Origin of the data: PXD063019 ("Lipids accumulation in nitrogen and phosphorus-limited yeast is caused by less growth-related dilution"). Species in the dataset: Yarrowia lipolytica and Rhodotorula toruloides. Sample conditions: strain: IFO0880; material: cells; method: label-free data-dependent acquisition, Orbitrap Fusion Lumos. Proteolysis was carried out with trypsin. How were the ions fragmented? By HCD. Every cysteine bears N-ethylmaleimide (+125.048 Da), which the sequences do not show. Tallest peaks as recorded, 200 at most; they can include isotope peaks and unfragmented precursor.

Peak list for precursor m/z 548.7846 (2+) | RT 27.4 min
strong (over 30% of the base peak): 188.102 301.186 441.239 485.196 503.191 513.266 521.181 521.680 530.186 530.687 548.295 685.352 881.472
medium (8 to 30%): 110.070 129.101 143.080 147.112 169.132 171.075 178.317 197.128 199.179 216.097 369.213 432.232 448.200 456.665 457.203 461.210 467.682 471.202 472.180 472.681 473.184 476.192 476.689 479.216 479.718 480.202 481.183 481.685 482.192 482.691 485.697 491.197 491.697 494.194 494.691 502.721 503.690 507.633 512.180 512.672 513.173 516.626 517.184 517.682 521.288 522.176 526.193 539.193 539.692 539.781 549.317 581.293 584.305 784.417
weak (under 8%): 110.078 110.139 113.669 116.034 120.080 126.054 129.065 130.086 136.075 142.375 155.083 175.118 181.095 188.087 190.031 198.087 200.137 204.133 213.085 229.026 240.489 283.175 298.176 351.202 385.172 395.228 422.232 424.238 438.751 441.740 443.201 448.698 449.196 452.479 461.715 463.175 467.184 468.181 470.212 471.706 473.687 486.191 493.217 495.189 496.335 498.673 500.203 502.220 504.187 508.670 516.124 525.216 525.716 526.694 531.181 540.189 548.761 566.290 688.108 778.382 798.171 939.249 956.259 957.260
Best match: NTPVTAPDPGK [99%]
PTMs: none
Molecular formula: C47H77N13O17
Monoisotopic mass: 1095.5560 Da
Error: -1.3 ppm
Matched intensity: 30%
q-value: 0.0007
Neutral mass: 1095.555 Da
Residues whose order the peaks leave open: N1-T2, P7-D8
Peaks accounted for:
301.186: y3
881.472: y9
441.239: y9(2+)
685.352: y7
188.102: a2
513.266: b5
581.293: int PVTAPD
216.097: b2
539.781: prec-H2O(2+)
129.101: y1-H2O
369.213: int PVTA
584.305: b6
147.112: y1
784.417: y8
432.232: y9-H2O(2+)
204.133: y2
385.172: int TAPD
130.086: y1-NH3
298.176: int TPV
283.175: y3-H2O
566.290: b6-H2O
441.740: y9(2+) 13C
198.087: b2-H2O